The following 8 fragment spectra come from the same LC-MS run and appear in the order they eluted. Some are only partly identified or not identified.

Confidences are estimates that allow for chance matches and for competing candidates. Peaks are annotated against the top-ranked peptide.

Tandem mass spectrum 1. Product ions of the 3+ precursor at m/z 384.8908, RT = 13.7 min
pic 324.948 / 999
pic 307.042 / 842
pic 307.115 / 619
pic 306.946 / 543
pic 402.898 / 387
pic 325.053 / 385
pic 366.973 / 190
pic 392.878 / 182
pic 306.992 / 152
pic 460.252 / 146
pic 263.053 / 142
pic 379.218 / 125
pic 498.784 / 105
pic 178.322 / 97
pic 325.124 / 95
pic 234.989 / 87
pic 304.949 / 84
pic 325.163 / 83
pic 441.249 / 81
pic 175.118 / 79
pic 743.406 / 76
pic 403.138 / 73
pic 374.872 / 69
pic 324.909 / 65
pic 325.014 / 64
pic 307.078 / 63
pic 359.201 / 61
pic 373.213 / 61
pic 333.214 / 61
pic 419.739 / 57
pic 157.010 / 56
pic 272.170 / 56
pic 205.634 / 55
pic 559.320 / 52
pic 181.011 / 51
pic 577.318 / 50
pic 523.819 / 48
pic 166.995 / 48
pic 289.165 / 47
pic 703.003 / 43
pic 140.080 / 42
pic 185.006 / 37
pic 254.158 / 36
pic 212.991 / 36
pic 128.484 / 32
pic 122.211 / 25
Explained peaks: y1 175.118; y2 272.170; y3 359.201; y4 460.252; y5 559.320; y7 743.406; b2 254.158; b3^2 205.634; b8^2 441.249; b5-NH3 577.318; b5-NH3^2 289.165; prec-NH3^3 379.218
Interpretation: PRRPSVTSPR
Assignment confidence: 0.90
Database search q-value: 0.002
Measured neutral mass: 1151.651 Da

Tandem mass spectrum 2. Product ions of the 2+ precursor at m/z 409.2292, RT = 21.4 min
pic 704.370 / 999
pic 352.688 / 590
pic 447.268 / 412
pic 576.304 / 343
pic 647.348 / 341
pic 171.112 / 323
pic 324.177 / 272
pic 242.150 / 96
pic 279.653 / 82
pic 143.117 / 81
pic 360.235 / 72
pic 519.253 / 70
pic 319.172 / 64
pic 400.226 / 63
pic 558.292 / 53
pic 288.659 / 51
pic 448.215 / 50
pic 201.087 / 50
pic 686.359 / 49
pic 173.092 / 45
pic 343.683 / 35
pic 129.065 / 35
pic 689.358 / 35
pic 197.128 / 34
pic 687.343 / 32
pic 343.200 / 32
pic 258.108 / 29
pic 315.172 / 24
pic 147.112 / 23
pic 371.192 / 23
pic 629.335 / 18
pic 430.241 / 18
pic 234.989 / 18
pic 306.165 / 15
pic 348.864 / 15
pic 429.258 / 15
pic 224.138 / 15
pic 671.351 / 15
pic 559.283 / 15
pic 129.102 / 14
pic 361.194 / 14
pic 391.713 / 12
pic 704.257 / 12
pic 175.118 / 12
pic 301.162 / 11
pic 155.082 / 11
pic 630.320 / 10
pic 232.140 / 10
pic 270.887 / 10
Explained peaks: y1 147.112; y3 360.235; y4 447.268; y4^2 224.138; y5 576.304; y5^2 288.659; y6 647.348; y6^2 324.177; y7 704.370; y7^2 352.688; b2 171.112; b3 242.150; b4 371.192; b7 671.351; y1-H2O 129.102; y4-H2O 429.258; y4-NH3 430.241; y5-NH3 559.283; y5-H2O^2 279.653; y6-H2O 629.335; y6-NH3 630.320; y6-H2O^2 315.172; y7-H2O 686.359; y7-NH3 687.343; y7-H2O^2 343.683; a2 143.117; a4 343.200; prec-H2O^2 400.226; int GA 129.065; int AE-CO 173.092; int AE 201.087; int GAE 258.108; int SGR 301.162
Interpretation: LGAESGRK
Assignment confidence: 0.99
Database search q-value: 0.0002
Measured neutral mass: 816.444 Da

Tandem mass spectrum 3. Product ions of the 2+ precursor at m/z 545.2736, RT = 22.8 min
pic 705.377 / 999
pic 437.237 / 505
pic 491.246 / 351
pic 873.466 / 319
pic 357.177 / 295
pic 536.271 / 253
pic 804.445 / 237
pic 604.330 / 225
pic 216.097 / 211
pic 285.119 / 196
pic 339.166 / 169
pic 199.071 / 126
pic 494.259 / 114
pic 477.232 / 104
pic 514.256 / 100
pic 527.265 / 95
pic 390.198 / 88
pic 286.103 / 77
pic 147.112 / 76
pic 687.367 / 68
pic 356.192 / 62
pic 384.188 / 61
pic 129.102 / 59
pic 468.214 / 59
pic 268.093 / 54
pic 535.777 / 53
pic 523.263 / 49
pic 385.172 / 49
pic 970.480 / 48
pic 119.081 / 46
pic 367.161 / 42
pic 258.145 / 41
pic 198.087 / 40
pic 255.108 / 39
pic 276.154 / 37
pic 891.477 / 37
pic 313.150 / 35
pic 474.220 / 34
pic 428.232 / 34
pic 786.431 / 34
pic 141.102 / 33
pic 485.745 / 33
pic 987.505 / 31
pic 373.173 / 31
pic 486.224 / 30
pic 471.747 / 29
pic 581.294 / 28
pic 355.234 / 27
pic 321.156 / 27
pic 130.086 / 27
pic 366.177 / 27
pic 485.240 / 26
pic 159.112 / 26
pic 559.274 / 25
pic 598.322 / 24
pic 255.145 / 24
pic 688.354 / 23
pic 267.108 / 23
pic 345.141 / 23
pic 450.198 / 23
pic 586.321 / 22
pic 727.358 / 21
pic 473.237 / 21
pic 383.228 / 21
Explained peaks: y1 147.112; y2 276.154; y3 390.198; y4 491.246; y5 604.330; y6 705.377; y7 804.445; y8 891.477; b2 199.071; b3 286.103; b4 385.172; b5 486.224; y1-H2O 129.102; y1-NH3 130.086; y2-H2O 258.145; y3-NH3 373.173; y4-H2O 473.237; y4-NH3 474.220; y5-H2O 586.321; y6-H2O 687.367; y6-NH3 688.354; y7-H2O 786.431; y8-H2O 873.466; y8-H2O^2 437.237; y9-H2O 970.480; y9-H2O^2 485.745; b3-H2O 268.093; b4-H2O 367.161; b5-H2O 468.214; b6-H2O 581.294; a4 357.177; prec-H2O^2 536.271; int TN-H2O 198.087; int TN 216.097; int TNE 345.141
Interpretation: TN(-nh3)SVTITNEK
Assignment confidence: 0.70
Measured neutral mass: 1088.533 Da

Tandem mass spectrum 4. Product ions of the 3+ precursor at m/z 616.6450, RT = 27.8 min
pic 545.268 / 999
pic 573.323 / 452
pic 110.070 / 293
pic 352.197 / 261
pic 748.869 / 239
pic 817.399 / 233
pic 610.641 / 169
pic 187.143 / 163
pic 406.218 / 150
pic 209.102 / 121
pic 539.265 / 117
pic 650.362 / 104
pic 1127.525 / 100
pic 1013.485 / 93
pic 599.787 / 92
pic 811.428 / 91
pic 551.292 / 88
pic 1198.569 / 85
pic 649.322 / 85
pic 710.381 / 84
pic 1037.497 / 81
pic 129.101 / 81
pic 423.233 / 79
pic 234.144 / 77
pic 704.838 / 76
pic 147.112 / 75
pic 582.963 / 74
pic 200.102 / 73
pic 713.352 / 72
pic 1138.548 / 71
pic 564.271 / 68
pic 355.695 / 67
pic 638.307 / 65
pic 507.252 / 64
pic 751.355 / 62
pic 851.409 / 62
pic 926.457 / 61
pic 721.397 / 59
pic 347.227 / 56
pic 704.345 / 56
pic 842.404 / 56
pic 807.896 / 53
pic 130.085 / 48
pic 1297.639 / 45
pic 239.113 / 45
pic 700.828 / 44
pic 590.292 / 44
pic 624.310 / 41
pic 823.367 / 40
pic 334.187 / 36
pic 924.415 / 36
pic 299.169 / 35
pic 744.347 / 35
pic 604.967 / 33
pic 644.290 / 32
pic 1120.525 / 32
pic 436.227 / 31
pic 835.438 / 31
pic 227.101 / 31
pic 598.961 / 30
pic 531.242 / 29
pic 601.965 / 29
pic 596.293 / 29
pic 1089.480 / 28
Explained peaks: y1 147.112; y2 234.144; y3 347.227; y5 573.323; y6 710.381; y6^2 355.695; y7 811.428; y7^2 406.218; y8 926.457; y9 1013.485; y9^2 507.252; y10 1127.525; y10^2 564.271; y11 1198.569; y11^2 599.787; y12 1297.639; y12^2 649.322; y13^2 713.352; y14^2 748.869; y15^2 817.399; y15^3 545.268; y16^3 582.963; b3 352.197; b4 423.233; b5 551.292; b6 650.362; b7 721.397; b8 835.438; b10 1037.497; b11 1138.548; b12^2 638.307; b14^2 751.355; b15^2 807.896; b16^2 851.409; y1-H2O 129.101; y1-NH3 130.085; y13-H2O^2 704.345; y13-NH3^2 704.838; b3-H2O 334.187; b11-H2O 1120.525; b16-H2O^2 842.404; a2 187.143; prec-H2O^3 610.641; int AQ 200.102; int HA 209.102; int PE 227.101; int TH 239.113; int AQV 299.169; int HAQV 436.227; immonium H 110.070
Interpretation: TLHAQVANSDTHPELSK
Assignment confidence: 0.99
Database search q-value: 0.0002
Measured neutral mass: 1846.913 Da

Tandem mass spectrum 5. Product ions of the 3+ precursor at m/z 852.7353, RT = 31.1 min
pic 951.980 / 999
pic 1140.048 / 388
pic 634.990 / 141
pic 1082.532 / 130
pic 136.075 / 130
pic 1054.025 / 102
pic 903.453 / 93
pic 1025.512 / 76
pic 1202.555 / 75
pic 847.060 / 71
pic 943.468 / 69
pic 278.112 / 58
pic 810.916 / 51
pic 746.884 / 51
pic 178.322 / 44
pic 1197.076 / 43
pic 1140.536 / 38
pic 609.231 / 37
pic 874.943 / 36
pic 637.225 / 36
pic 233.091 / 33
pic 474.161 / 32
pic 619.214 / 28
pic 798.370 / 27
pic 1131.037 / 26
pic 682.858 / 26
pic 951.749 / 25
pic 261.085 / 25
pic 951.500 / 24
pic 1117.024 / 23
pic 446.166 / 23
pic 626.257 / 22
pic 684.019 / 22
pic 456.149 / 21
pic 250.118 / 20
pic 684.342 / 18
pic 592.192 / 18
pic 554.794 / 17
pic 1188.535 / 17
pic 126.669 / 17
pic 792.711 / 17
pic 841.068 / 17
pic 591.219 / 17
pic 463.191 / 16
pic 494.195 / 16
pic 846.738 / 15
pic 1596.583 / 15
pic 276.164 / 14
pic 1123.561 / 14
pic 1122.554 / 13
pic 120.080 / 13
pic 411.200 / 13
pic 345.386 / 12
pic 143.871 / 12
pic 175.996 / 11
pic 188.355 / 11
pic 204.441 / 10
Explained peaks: y2 276.164; y9^2 554.794; y11^2 682.858; y12^2 746.884; y13^2 810.916; y14^2 874.943; y15^2 903.453; y16^2 951.980; y17^2 1025.512; y18^2 1054.025; y19^2 1082.532; y20^2 1140.048; y21^2 1197.076; b2 278.112; y16-NH3^2 943.468; y20-H2O^2 1131.037; b2-NH3 261.085; b6-NH3 637.225; a2 250.118; prec-H2O^3 846.738; prec-NH3^3 847.060; int PGQQ 411.200; immonium F 120.080; immonium Y 136.075
Interpretation: YNN(deam)GGFPGQQQQQRPPQQPETR
Assignment confidence: 0.90
Measured neutral mass: 2555.184 Da

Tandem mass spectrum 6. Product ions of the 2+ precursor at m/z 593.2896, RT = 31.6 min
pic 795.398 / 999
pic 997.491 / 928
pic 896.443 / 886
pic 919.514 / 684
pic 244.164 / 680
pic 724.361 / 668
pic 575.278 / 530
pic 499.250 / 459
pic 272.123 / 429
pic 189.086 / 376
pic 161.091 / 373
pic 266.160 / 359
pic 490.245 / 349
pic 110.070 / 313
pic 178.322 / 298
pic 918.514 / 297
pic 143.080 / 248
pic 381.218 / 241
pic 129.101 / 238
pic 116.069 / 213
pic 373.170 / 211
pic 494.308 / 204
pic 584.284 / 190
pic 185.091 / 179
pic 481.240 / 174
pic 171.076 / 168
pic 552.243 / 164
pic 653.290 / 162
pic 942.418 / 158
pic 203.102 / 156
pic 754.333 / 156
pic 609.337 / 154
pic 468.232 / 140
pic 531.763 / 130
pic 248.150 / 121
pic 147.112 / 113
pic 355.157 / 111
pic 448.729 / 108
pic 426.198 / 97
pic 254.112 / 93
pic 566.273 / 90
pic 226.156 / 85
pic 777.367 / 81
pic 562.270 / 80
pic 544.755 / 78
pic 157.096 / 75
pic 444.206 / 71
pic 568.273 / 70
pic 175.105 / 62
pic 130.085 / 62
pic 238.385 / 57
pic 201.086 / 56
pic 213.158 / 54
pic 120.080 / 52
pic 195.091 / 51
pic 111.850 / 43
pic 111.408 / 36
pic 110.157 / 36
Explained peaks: y1 147.112; y2 244.164; y3 381.218; y4 494.308; y5 609.337; y6 724.361; y7 795.398; y8 896.443; y8^2 448.729; y9 997.491; y9^2 499.250; b2 189.086; b9 942.418; y1-H2O 129.101; y1-NH3 130.085; y2-H2O 226.156; y9-H2O^2 490.245; b2-H2O 171.076; b3-H2O 272.123; b4-H2O 373.170; b5-H2O 444.206; a2 161.091; prec-H2O^2 584.284; int TT-H2O 185.091; int TT 203.102; immonium H 110.070
Interpretation: STTTADDLHPK
Assignment confidence: 0.99
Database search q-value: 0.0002
Measured neutral mass: 1184.565 Da

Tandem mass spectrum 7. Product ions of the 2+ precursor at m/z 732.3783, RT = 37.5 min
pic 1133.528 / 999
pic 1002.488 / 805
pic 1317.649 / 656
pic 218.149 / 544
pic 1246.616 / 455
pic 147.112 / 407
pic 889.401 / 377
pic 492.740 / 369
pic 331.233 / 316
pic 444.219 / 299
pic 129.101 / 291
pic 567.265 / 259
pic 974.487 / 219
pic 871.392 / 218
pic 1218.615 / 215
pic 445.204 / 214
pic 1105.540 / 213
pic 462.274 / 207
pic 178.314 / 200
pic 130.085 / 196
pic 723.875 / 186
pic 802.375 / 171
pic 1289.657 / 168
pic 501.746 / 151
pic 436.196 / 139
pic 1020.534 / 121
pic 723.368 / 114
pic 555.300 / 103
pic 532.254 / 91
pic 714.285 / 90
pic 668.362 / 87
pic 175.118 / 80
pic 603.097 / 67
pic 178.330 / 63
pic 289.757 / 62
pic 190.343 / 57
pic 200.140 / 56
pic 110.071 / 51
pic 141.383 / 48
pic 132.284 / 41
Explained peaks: y1 147.112; y2 218.149; y3 331.233; y4 462.274; y9 1020.534; b4 444.219; b7 802.375; b8 889.401; b8^2 445.204; b9 1002.488; b9^2 501.746; b10 1133.528; b10^2 567.265; b11 1246.616; b12 1317.649; y1-H2O 129.101; y1-NH3 130.085; y2-H2O 200.140; y11-H2O 1218.615; y12-H2O 1289.657; b8-H2O 871.392; b8-H2O^2 436.196; b9-H2O^2 492.740; a9 974.487; prec-H2O^2 723.368; prec-NH3^2 723.875
Interpretation: RATDQ(deam)TQSIMLAK
Assignment confidence: 0.55
Alternative assignments: RATDQTQ(deam)SIMLAK - 0.45
Measured neutral mass: 1462.742 Da

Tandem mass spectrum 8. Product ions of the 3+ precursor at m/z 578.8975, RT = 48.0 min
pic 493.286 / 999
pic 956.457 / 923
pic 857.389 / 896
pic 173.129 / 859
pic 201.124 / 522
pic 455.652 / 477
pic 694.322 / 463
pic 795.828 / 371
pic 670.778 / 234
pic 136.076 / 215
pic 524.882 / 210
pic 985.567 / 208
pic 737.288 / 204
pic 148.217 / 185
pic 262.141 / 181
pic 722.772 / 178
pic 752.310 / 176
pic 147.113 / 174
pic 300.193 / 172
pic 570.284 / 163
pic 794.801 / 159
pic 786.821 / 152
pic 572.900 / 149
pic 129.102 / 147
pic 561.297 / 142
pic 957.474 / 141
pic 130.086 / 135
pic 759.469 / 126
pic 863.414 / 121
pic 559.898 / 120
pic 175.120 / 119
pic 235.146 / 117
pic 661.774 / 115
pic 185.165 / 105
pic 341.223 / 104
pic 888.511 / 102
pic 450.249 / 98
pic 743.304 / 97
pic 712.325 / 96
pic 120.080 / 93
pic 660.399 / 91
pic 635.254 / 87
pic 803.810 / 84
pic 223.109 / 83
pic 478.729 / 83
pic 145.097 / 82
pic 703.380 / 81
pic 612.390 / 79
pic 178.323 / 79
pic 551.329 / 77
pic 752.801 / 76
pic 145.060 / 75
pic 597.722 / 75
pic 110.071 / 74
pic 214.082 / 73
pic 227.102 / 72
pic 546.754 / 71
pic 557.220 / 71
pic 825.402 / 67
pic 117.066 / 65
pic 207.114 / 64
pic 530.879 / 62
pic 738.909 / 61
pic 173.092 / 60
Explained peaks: y1 147.113; y2 262.141; y6 712.325; y7 825.402; y11^2 635.254; y12^2 670.778; y13^2 752.310; y14^2 795.828; y15^3 559.898; b2 145.060; y1-H2O 129.102; y1-NH3 130.086; y12-H2O^2 661.774; y13-H2O^2 743.304; y14-H2O^2 786.821; b3-H2O 214.082; a2 117.066; prec-H2O^3 572.900; immonium Y 136.076
Interpretation: GSSYAAGYDLYSAEDK with a calcium ion in place of two protons (+37.947 Da); the site is not settled
Assignment confidence: 0.90
Measured neutral mass: 1733.671 Da

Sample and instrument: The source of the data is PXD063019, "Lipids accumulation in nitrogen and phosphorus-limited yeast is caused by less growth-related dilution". Species in the dataset: Yarrowia lipolytica and Rhodotorula toruloides. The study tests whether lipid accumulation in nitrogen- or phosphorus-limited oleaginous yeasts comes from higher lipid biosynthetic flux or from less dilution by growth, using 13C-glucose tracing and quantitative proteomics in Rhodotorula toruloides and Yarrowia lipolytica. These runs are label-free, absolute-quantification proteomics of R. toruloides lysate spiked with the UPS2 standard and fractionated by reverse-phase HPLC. Experimental condition: strain: IFO0880; material: cells; method: label-free data-dependent acquisition, Orbitrap Fusion Lumos. Protein cleavage by trypsin. Precursors were fragmented using HCD.